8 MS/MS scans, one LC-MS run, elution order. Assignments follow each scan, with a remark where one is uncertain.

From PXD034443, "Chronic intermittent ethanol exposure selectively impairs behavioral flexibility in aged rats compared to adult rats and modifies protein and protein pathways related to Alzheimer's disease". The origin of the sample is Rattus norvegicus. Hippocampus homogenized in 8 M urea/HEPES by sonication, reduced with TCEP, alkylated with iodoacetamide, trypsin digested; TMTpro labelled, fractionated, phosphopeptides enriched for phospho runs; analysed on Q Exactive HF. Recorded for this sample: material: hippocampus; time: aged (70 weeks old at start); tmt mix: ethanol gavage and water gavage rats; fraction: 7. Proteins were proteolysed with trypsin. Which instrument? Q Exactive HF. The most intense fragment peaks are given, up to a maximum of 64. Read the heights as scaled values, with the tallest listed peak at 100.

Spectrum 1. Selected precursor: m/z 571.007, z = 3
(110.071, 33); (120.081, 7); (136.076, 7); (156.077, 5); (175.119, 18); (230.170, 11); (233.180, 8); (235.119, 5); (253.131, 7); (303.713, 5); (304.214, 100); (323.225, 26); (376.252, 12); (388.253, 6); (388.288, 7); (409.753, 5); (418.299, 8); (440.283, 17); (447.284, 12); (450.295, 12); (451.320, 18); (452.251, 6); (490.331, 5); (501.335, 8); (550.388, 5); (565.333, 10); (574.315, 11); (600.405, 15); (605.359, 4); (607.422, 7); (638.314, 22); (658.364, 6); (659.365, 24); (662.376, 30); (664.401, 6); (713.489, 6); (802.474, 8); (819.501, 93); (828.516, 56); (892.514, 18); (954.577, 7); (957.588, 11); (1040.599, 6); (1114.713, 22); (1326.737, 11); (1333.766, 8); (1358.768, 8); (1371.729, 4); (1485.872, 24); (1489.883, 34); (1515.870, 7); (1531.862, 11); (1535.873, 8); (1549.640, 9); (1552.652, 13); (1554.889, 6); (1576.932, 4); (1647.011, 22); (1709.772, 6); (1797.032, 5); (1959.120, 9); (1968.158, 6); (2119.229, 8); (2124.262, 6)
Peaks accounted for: y1 +R (175.12), y2 +K[TMTpro] (607.42), y2^2+ (304.21), y4 +PD (819.50), b1 +[TMTpro]-M[Oxidation] (452.25), b2 +L (565.33), b3 +V (664.40), b5 +ID (892.51), y4-17 (802.47), b2-64 (501.34), b3-64 (600.41), b4-64 (713.49), b5-64 (828.52), b7-64 (1040.60)
Peptide call: [TMTpro]-M[Oxidation]LVIDPDK[TMTpro]R
Probability correct: 0.99
Lower-ranked matches: none close
Chemical formula: C63[13C]14H133N15[15N]4O21S
Source protein: Mitogen-activated protein kinase 9 (Mapk9, P49186)

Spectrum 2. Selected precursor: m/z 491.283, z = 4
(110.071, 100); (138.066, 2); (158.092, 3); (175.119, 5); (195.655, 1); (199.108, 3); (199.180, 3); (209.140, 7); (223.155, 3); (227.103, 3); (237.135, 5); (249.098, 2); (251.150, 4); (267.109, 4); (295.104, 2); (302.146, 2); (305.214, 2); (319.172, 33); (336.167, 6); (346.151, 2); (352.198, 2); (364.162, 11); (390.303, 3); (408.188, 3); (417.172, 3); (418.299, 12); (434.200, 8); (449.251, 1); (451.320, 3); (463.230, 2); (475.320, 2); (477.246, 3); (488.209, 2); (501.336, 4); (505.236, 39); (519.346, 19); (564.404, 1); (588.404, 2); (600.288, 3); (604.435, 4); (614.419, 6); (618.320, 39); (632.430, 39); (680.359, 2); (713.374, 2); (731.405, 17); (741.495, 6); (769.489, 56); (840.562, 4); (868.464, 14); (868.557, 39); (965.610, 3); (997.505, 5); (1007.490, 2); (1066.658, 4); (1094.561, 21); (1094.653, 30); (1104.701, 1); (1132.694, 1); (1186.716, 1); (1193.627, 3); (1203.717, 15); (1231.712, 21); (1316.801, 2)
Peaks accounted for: y1 +R (175.12), y3 +GS (319.17), y4 +D (434.20), y5 +A (505.24), y6 +I (618.32), y7 +L (731.41), y8 +H (868.46), y9 +E (997.51), y10 +P (1094.56), y11 +V (1193.63), b1 +[TMTpro]-I (418.30), b2 +T (519.35), b3 +L (632.43), b4 +H (769.49), b5 +V (868.56), b6 +P (965.61), b7 +E (1094.65), b8 +H (1231.71), y1-17 (158.09), y3-17 (302.15), y4-17 (417.17), y5-17 (488.21), b2-18 (501.34), b3-18 (614.42), a1 (390.30), a3 (604.44), a4 (741.50), a5 (840.56), a7 (1066.66), a8 (1203.72), int. PE-28 (199.11), int. HV-28 (209.14), int. LH-28 (223.16), int. PE (227.10), int. HV (237.14), int. EH-18 (249.10), int. LH (251.15), int. EH (267.11), int. PEH-18 (346.15), int. TLH (352.20), int. PEH (364.16), int. HVPE (463.23), int. PEHL (477.25), immonium H (110.07), cleaved tag (305.21)
Peptide call: [TMTpro]-ITLHVPEHLIADGSR
Probability correct: 0.99
Lower-ranked matches: none close
Chemical formula: C81[13C]7H145N23[15N]2O25
Source protein: RCG46046 (Astn1, A6ID38)

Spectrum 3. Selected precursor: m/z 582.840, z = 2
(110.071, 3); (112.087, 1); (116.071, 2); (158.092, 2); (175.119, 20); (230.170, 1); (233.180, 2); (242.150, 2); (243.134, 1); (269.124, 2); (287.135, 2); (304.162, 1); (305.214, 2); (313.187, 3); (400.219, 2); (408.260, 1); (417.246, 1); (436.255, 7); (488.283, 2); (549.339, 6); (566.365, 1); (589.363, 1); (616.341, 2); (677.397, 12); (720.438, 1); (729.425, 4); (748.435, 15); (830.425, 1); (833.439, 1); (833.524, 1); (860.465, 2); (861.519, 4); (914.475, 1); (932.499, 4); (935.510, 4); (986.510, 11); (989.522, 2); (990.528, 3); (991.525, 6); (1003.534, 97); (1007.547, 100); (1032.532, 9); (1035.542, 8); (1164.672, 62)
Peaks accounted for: y1 +R (175.12), y2 +E (304.16), y3 +L (417.25), y4 +A (488.28), y5 +Q (616.34), y6 +L (729.43), b1 +[TMTpro]-M (436.26), b2 +L (549.34), b3 +Q (677.40), b4 +A (748.44), b5 +L (861.52), y1-17 (158.09), y2-17 (287.14), y3-17 (400.22), a1 (408.26), a4 (720.44), a5 (833.52), parent (1164.67), immonium R-17 (112.09), cleaved tag (305.21)
Peptide call: [TMTpro]-MLQALER
Probability correct: 0.55
Lower-ranked matches: [TMTpro]-MLQAIER - 0.40
I/L variants: identical fragment masses.

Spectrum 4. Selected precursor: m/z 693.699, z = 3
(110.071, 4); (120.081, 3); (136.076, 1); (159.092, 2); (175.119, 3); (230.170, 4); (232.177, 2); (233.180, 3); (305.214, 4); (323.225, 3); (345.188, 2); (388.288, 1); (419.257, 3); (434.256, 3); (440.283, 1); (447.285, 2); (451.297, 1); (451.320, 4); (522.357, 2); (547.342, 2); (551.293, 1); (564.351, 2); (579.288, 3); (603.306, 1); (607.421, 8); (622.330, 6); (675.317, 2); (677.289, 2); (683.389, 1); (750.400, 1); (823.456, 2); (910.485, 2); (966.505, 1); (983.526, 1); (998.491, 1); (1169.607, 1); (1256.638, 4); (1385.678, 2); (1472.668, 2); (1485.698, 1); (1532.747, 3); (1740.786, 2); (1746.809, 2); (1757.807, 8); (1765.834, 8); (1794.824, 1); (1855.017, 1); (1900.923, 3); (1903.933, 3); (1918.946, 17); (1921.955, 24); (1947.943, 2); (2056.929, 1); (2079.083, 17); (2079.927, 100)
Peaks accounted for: y1 +R (175.12), y2 +K[TMTpro] (607.42), y5 +C[Carbamidomethyl]TD (983.53), y6 +W (1169.61), y7 +S (1256.64), y8 +E (1385.68), y9 +F (1532.75), b1 +[TMTpro]-E (434.26), b2 +L (547.34), b4 +FE (823.46), b5 +S (910.49), b9 (1472.67), y5-17 (966.51), parent (2079.08), immonium F (120.08), immonium W (159.09), cleaved tag (305.21)
Peptide call: [TMTpro]-ELFESWC[Carbamidomethyl]TDK[TMTpro]R
Probability correct: 0.90
Lower-ranked matches: none close
Chemical formula: C80[13C]14H145N19[15N]4O27S
Source protein: Cleavage and polyadenylation specific factor 3 (Cpsf3, A0A8I5ZTR8)

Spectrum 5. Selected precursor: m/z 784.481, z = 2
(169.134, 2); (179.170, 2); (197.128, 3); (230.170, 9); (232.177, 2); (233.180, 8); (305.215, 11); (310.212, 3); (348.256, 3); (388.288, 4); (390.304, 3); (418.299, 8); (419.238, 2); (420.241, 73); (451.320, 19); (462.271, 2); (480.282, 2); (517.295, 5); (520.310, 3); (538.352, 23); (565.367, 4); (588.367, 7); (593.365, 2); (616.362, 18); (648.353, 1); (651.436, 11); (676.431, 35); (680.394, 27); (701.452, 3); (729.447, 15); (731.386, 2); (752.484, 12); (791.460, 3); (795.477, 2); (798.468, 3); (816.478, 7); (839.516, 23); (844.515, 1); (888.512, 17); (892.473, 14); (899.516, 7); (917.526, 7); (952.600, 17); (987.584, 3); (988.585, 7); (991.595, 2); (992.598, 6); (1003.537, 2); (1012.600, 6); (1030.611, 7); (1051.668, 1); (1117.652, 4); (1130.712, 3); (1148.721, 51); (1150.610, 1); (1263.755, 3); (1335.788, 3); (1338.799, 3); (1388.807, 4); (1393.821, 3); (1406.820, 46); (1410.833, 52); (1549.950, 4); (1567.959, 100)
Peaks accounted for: y1 +K[TMTpro] (451.32), y2 +S (538.35), y3 +I (651.44), y4 +T (752.48), y5 +S (839.52), y6 +L (952.60), y7 +V (1051.67), y8 +P (1148.72), b1 +[TMTpro]-D (420.24), b2 +P (517.30), b3 +V (616.36), b4 +L (729.45), b5 +S (816.48), b6 +T (917.53), b7 +I (1030.61), b8 +S (1117.65), y8-18 (1130.71), b5-18 (798.47), b6-18 (899.52), b7-18 (1012.60), a3 (588.37), a4 (701.45), parent (1567.96), int. PV-28 (169.13), int. PV (197.13), int. PVL (310.21), cleaved tag (305.22)
Peptide call: [TMTpro]-DPVLSTISK[TMTpro]
Probability correct: 0.99
Lower-ranked matches: none close
Chemical formula: C58[13C]14H124N12[15N]4O21
Source protein: Gamma-aminobutyric acid receptor subunit alpha-2 (Gabra2, P23576)
Another precursor seems to contribute: [TMTpro]-LFDPDPQK[TMTpro], charge 2, m/z 784.45; its peaks: b2 (565.37), y3 (676.43), b3 (680.39), y4 (791.46), y5 (888.51), b5 (892.47), y6 (1003.54), y7 (1150.61)

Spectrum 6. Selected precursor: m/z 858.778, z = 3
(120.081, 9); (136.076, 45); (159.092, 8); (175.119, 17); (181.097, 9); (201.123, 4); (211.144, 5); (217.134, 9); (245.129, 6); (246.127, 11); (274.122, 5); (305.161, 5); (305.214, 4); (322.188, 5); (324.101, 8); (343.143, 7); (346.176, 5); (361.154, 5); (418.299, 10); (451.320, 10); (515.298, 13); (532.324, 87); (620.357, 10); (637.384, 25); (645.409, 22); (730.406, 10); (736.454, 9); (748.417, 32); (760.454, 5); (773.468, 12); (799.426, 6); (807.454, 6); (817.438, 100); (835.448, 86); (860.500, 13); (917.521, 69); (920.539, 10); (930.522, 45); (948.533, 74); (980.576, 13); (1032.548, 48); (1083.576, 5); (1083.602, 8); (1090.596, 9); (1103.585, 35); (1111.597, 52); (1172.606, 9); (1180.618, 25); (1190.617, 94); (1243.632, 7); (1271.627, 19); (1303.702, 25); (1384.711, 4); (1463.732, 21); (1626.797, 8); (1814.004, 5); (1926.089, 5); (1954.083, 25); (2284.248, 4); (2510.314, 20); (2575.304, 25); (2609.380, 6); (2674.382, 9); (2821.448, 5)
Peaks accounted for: y1 +R (175.12), y2 +F (322.19), y4 +PL (532.32), y5 +L (645.41), y6 +Q (773.47), y7 +S (860.50), y8 +G (917.52), y9 +D (1032.55), y10 +A (1103.59), y11 +S (1190.62), y12 +I (1303.70), y13 +C[Carbamidomethyl] (1463.73), y14 +Y (1626.80), b1 +[TMTpro]-L (418.30), b3 +DS (620.36), b4 +Q (748.42), b5 +S (835.45), b6 +L (948.53), b7 +Y (1111.60), b8 +C[Carbamidomethyl] (1271.63), b9 +I (1384.71), y2-17 (305.16), y4-17 (515.30), y11-18 (1172.61), b4-18 (730.41), b5-18 (817.44), b6-18 (930.52), a5 (807.45), a6 (920.54), a7 (1083.60), a8 (1243.63), int. SL (201.12), int. LP (211.14), int. C[Carbamidomethyl]I-28 (246.13), int. C[Carbamidomethyl]I (274.12), int. YC[Carbamidomethyl] (324.10), int. C[Carbamidomethyl]IS-18 (343.14), int. C[Carbamidomethyl]IS (361.15), immonium F (120.08), immonium Y (136.08), cleaved tag (305.21)
Peptide call: [TMTpro]-LDSQSLYC[Carbamidomethyl]ISADGSQLPLFR
Probability correct: 0.99
Lower-ranked matches: none close
Chemical formula: C107[13C]7H181N27[15N]2O36S
Source protein: NT-3 growth factor receptor (Ntrk3, Q03351)

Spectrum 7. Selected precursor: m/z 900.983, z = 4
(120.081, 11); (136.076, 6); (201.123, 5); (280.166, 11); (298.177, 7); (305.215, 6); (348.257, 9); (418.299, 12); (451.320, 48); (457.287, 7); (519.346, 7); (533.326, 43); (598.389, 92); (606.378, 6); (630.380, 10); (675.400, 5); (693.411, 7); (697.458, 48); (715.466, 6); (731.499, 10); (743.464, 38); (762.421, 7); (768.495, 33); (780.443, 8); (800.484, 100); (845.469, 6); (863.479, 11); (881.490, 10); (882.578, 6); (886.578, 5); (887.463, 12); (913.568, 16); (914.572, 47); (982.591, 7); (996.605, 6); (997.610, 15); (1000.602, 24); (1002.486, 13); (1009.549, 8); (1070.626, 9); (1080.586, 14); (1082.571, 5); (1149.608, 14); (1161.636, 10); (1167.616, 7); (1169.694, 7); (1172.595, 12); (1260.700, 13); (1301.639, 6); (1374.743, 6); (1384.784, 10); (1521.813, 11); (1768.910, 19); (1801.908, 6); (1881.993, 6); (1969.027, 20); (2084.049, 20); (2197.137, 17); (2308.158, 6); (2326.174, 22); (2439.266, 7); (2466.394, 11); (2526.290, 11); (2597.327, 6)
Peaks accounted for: y1 +K[TMTpro] (451.32), y2 +F (598.39), y3 +V (697.46), y4 +A (768.50), y6 +DL (996.61), b1 +[TMTpro]-L (418.30), b2 +D (533.33), b3 +P (630.38), b4 +L (743.46), b5 +G (800.48), b6 +I (913.57), b7 +S (1000.60), b7-18 (982.59), a4 (715.47), int. IS (201.12), int. PVT-18 (280.17), int. PVT (298.18), immonium F (120.08), cleaved tag (305.22)
Peptide call: [TMTpro]-LDPLGISC[Carbamidomethyl]VNFDDAPVTVSSNVDLAVFK[TMTpro]
Probability correct: 0.90
Lower-ranked matches: none close
Chemical formula: C149[13C]14H260N34[15N]4O50S
Source protein: 2-oxoglutarate dehydrogenase complex component E1 (Ogdh, A6IKS6)

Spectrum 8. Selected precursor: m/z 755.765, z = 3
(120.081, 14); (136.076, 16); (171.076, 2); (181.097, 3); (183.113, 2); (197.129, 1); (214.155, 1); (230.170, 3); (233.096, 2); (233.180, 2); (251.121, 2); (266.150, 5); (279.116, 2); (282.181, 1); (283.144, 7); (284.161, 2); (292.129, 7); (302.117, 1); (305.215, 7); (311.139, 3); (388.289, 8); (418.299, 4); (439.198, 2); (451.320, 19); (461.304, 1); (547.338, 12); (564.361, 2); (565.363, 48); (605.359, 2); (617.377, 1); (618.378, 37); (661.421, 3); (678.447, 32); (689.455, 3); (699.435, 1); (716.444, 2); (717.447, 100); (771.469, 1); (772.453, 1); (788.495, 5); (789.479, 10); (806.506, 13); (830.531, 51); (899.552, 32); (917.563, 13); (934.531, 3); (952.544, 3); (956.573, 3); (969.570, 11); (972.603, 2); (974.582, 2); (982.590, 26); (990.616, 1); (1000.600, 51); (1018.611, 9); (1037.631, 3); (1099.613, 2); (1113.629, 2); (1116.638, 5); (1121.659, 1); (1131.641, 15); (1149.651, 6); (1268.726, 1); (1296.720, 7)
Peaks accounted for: y1 +K[TMTpro] (451.32), y2 +N (565.36), y3 +L (678.45), y4 +Q (806.51), y5 +Y (969.57), y6 +F (1116.64), b1 +[TMTpro]-L (418.30), b2 +E (547.34), b3 +A (618.38), b4 +V (717.45), b5 +L (830.53), b6 +S (917.56), b7 +T (1018.61), b8 +M (1149.65), b9 +F (1296.72), y3-17 (661.42), y4-18 (788.50), y4-17 (789.48), y5-17 (952.54), y6-17 (1099.61), b4-18 (699.44), b6-18 (899.55), b7-18 (1000.60), b8-18 (1131.64), a4 (689.46), a7 (990.62), a8 (1121.66), a9 (1268.73), int. TM (233.10), int. MF-28 (251.12), int. MF (279.12), int. FY-28 (283.14), int. YQ (292.13), int. FY (311.14), int. FYQ (439.20), immonium F (120.08), immonium Y (136.08), cleaved tag (305.22)
Peptide call: [TMTpro]-LEAVLSTMFYQLNK[TMTpro]
Probability correct: 0.99
Lower-ranked matches: none close
Chemical formula: C92[13C]14H171N19[15N]4O28S
Source protein: Dystrobrevin, alpha (Dtna, A0A8I6AQU5)